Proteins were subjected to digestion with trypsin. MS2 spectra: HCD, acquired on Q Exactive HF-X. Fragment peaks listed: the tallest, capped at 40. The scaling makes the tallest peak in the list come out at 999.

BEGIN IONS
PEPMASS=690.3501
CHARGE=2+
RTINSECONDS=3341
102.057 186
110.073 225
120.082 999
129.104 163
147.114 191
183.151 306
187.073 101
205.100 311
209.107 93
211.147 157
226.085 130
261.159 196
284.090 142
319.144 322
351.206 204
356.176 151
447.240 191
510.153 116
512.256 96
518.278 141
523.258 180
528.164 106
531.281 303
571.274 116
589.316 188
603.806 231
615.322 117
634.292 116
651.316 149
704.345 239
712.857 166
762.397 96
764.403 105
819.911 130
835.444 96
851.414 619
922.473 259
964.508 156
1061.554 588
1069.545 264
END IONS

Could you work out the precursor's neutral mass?
1378.686 Da, found by subtracting 1.00728 from the m/z and multiplying the difference by 2.

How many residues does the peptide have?
It has 12 residues.

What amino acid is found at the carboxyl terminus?
Lysine, written K.

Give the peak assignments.
y1 +K at 147.114, y2 +N at 261.159, y3 +W at 447.240, y4 +A at 518.278, y5 +A at 589.316, y6 +D at 704.345, y7 +F at 851.414, y8 +I at 964.508, y9 +P at 1061.554, y9++ at 531.281, b2 +FG at 205.100, b3 +N at 319.144, y1-H2O at 129.104, b5-NH3 at 512.256, int PI-CO at 183.151, int DA at 187.073, int PI at 211.147, int PIFDAA at 615.322, F immonium at 120.082

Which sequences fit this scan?
FGNPIFDAAWNK (very strong, 99%)
Looks chimeric with: ENGEDVFAHFSAIQGDGFK (3+), giving y3 at 351.206, y5 at 523.258, y6 at 651.316, y7 at 764.403, y8 at 835.444, y9 at 922.473, y10 at 1069.545